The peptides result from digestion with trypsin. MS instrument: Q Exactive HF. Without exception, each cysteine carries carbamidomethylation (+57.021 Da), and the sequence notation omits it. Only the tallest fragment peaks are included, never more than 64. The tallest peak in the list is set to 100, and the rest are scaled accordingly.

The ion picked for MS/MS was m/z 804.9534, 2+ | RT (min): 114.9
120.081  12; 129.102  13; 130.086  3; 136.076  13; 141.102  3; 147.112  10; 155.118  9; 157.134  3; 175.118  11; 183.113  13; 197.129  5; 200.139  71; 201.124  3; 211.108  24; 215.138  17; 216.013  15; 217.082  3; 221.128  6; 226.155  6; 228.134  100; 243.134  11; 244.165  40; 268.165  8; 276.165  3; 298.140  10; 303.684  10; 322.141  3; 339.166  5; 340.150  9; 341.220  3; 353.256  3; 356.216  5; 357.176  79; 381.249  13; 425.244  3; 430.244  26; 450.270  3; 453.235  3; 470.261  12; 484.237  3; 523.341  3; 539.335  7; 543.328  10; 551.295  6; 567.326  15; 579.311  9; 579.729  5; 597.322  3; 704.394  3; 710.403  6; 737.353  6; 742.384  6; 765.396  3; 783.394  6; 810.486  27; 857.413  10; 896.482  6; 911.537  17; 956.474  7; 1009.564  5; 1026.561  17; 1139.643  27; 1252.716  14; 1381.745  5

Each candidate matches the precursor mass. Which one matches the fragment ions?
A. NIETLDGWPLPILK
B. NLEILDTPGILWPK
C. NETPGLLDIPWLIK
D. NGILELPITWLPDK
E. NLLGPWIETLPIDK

NLEILDTPGILWPK, candidate B.

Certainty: 99%
Peak assignments: 129.102 = y1-H2O | 130.086 = y1-NH3 | 147.112 = y1 | 200.139 = a2 | 211.108 = b2-NH3 | 215.138 = internal LE-CO | 217.082 = internal DT | 226.155 = y2-H2O | 228.134 = b2 | 243.134 = internal LE | 244.165 = y2 | 268.165 = internal PGI | 339.166 = b3-H2O | 340.150 = b3-NH3 | 356.216 = internal LEI | 357.176 = b3 | 381.249 = internal PGIL | 430.244 = y3 | 453.235 = b4-NH3 | 470.261 = b4 | 543.328 = y4 | 567.326 = internal PGILW | 810.486 = y7 | 911.537 = y8 | 1026.561 = y9 | 1139.643 = y10 | 1252.716 = y11